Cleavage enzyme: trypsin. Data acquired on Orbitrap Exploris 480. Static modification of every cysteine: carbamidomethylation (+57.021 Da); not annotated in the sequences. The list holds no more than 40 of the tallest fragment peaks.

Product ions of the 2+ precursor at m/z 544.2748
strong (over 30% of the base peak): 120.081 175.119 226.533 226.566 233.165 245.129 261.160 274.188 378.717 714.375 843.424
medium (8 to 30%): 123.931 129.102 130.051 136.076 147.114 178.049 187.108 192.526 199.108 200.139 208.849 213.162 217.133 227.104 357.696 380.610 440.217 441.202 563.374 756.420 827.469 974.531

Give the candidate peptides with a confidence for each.
FPEPVEDVR
ID confidence: 98%

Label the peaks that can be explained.
- F immonium, 120.081
- y1, 175.119
- a2, 217.133
- b2, 245.129
- y2, 274.188
- y6++, 357.696
- int PVED, 441.202
- y6, 714.375
- y7, 843.424